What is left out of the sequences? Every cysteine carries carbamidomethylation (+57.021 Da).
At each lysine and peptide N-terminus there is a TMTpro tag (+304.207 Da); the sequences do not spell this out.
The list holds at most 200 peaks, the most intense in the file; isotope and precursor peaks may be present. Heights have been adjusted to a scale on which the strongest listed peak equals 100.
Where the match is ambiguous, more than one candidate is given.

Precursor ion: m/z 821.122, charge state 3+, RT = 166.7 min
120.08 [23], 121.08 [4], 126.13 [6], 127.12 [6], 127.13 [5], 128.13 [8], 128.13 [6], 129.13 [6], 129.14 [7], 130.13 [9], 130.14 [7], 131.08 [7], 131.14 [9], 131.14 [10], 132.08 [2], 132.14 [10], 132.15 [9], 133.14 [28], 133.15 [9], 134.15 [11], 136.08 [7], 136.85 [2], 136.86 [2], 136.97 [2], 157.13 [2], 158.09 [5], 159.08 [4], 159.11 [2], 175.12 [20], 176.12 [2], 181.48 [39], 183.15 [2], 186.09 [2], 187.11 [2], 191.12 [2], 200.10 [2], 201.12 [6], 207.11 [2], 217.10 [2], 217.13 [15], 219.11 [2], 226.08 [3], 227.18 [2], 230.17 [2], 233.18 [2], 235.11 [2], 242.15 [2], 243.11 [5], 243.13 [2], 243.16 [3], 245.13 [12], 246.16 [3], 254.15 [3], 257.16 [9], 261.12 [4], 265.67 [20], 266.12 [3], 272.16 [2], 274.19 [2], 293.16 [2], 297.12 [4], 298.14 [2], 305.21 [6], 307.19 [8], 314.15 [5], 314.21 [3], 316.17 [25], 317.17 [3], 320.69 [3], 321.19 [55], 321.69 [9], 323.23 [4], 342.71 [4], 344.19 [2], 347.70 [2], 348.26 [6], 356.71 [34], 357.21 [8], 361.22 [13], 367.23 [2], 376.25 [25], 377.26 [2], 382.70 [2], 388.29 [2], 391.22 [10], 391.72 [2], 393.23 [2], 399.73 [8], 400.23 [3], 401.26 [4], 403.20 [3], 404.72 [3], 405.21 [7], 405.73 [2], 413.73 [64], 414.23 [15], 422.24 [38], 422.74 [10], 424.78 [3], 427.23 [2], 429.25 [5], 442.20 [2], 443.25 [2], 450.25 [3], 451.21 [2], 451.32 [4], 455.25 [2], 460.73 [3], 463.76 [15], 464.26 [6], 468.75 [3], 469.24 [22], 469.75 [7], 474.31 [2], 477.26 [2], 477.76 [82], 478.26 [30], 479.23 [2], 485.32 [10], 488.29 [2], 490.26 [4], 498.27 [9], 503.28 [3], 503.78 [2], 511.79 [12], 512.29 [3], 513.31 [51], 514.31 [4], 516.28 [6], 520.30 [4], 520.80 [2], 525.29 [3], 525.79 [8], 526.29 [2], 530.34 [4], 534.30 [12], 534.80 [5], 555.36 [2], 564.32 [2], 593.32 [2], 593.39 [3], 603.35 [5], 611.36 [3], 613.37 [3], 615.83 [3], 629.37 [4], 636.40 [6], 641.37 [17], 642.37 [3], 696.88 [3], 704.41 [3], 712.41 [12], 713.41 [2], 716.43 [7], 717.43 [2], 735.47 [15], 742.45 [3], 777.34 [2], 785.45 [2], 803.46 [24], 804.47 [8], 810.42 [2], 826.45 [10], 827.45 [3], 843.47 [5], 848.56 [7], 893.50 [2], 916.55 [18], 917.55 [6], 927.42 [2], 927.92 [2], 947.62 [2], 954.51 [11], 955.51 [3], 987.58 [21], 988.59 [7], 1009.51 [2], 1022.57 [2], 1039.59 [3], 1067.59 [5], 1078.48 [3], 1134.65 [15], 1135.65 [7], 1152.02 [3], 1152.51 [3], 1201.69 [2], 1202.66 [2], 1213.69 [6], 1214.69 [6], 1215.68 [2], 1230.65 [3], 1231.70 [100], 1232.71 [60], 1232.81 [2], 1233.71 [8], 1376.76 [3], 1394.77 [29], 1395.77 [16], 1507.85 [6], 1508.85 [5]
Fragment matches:
| m/z | ion |
|---|---|
| 120.08 | immonium F |
| 121.08 | immonium F isotope |
| 126.13 | reporter ion |
| 127.12 | reporter ion |
| 127.13 | reporter ion |
| 128.13 | reporter ion |
| 128.13 | reporter ion |
| 129.13 | reporter ion |
| 129.14 | reporter ion |
| 130.13 | reporter ion |
| 130.14 | reporter ion |
| 131.14 | reporter ion |
| 131.14 | reporter ion |
| 132.14 | reporter ion |
| 132.15 | reporter ion |
| 133.14 | reporter ion |
| 133.15 | reporter ion |
| 134.15 | reporter ion |
| 136.08 | immonium Y |
| 158.09 | y1-NH3+ |
| 159.11 | SV-CO internal |
| 175.12 | y1+ |
| 176.12 | y1+ isotope |
| 186.09 | AN internal |
| 187.11 | SV internal |
| 191.12 | FA-CO internal |
| 200.10 | QA internal |
| 201.12 | IS internal |
| 217.13 | PF-CO internal |
| 219.11 | FA internal |
| 227.18 | LI internal |
| 242.15 | QL internal |
| 243.11 | NQ internal |
| 243.13 | IE internal |
| 245.13 | PF internal |
| 254.15 | AIS-H2O internal |
| 257.16 | b2++ |
| 261.12 | YP internal |
| 266.12 | HQ internal |
| 272.16 | AIS internal |
| 274.19 | y2+ |
| 305.21 | intact tag |
| 314.15 | QAN internal |
| 314.21 | ISL internal |
| 316.17 | PFA internal |
| 317.17 | PFA internal isotope |
| 321.19 | b3++ |
| 321.69 | b3++ isotope |
| 344.19 | y3-NH3+ |
| 347.70 | b4-H2O++ |
| 348.26 | a1+ |
| 356.71 | b4++ |
| 357.21 | b4++ isotope |
| 361.22 | y3+ |
| 376.25 | b1+ |
| 377.26 | b1+ isotope |
| 393.23 | y7-H2O++ |
| 404.72 | b5-H2O++ |
| 405.21 | b5-NH3++ |
| 413.73 | b5++ |
| 414.23 | b5++ isotope |
| 427.23 | ANQL internal |
| 429.25 | PFAI internal |
| 442.20 | QANQ internal |
| 443.25 | SLIE internal |
| 451.21 | HQAN internal |
| 468.75 | b6-H2O++ |
| 469.24 | b6-NH3++ |
| 469.75 | b6-NH3++ isotope |
| 477.76 | b6++ |
| 478.26 | b6++ isotope |
| 479.23 | YPFA internal |
| 485.32 | a2+ |
| 490.26 | y4+ |
| 513.31 | b2+ |
| 514.31 | b2+ isotope |
| 516.28 | PFAIS internal |
| 525.29 | b7-H2O++ |
| 525.79 | b7-NH3++ |
| 526.29 | b7-NH3++ isotope |
| 534.30 | b7++ |
| 534.80 | b7++ isotope |
| 603.35 | y5+ |
| 613.37 | a3+ |
| 615.83 | b8++ |
| 629.37 | PFAISL internal |
| 641.37 | b3+ |
| 642.37 | b3+ isotope |
| 712.41 | b4+ |
| 713.41 | b4+ isotope |
| 716.43 | y6+ |
| 717.43 | y6+ isotope |
| 785.45 | y7-H2O+ |
| 803.46 | y7+ |
| 804.47 | y7+ isotope |
| 826.45 | b5+ |
| 827.45 | b5+ isotope |
| 916.55 | y8+ |
| 917.55 | y8+ isotope |
| 954.51 | b6+ |
| 955.51 | b6+ isotope |
| 987.58 | y9+ |
| 988.59 | y9+ isotope |
| 1039.59 | a7+ |
| 1067.59 | b7+ |
| 1134.65 | y10+ |
| 1135.65 | y10+ isotope |
| 1202.66 | a8+ |
| 1213.69 | y11-H2O+ |
| 1214.69 | y11-H2O+ isotope |
| 1215.68 | y11-H2O+ 2nd isotope |
| 1230.65 | b8+ |
| 1231.70 | y11+ |
| 1232.71 | y11+ isotope |
| 1233.71 | y11+ 2nd isotope |
| 1376.76 | y12-H2O+ |
| 1394.77 | y12+ |
| 1395.77 | y12+ isotope |
| 1507.85 | y13+ |
| 1508.85 | y13+ isotope |
Leading candidate: AHQANQLYPFAISLIESVR, near certain
Elemental formula: C106[13C]7H178N28[15N]2O31 | Share of listed intensity explained: 77% | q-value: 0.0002 | Observed mass: 2460.344 Da

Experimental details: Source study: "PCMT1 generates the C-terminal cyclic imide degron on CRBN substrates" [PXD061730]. Species in the dataset: Homo sapiens and Mus musculus. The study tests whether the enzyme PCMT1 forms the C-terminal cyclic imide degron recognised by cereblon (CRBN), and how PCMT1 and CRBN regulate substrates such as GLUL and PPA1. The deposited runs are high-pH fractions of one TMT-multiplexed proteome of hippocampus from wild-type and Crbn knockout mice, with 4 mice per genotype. Recorded for this sample: run type: fraction series; material: hippocampus; tmt channels: wild type and Crbn knockout mice (4 each); fraction: 10. The digest was prepared with trypsin. Fragmentation: HCD; instrument: Orbitrap Eclipse.